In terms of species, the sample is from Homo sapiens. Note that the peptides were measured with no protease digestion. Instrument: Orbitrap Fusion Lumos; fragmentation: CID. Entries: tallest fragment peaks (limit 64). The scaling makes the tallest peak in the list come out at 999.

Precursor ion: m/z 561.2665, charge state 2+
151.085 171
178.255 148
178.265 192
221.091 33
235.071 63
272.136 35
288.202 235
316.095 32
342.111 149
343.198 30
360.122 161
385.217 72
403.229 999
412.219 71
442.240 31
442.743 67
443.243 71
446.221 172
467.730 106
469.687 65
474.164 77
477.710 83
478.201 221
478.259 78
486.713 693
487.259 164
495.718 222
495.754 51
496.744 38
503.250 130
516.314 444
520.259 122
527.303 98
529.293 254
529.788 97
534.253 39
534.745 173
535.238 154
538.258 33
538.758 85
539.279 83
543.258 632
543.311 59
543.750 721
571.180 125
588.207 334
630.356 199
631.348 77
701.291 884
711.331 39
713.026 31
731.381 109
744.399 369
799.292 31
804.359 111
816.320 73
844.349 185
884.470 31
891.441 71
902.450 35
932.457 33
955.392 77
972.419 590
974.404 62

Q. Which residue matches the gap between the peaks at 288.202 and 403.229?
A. The gap amounts to 115.027; the matching residue is aspartate (D) at residue mass 115.027.

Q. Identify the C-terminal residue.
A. L/I = leucine or isoleucine.

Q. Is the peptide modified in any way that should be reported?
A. Yes. To report: oxidation on M3.

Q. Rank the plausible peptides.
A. ETM[Oxidation]NNIDRL - 99%

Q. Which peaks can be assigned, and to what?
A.
ion	m/z
int. DR	272.136
y2	288.202
b3-H2O	360.122
y3-H2O	385.217
y3	403.229
y7++	446.221
b4-H2O	474.164
b8-H2O++	486.713
b8++	495.718
y8++	496.744
y4	516.314
b5-H2O	588.207
y5	630.356
b6-H2O	701.291
y6	744.399
b7-H2O	816.320
y7	891.441
b8-H2O	972.419

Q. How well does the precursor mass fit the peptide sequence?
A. A theoretical m/z of 561.2664 puts the error at +0.2 ppm.